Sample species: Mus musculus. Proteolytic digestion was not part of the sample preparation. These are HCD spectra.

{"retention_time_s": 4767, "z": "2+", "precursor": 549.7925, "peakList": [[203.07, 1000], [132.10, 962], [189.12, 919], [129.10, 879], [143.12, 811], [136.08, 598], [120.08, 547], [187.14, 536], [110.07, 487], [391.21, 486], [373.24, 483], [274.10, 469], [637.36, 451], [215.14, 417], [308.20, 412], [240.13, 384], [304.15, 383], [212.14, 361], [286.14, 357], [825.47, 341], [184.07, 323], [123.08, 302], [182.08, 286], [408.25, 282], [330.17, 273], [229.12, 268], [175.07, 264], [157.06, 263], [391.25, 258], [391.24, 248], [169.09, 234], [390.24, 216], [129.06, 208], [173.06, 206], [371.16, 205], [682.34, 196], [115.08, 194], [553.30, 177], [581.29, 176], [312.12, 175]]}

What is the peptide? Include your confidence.
SDAPPLTLDGI, 0.99

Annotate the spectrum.
132.10 (y1); 175.07 (a2); 189.12 (y2); 203.07 (b2); 274.10 (b3); 286.14 (y3-H2O); 304.15 (y3); 308.20 (PPL internal); 330.17 (TLD internal); 371.16 (b4); 553.30 (a6); 581.29 (b6); 637.36 (PPLTLD internal); 682.34 (b7); 825.47 (y8)

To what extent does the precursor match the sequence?
Using the theoretical m/z of 549.7875, one obtains an error of +9.1 ppm.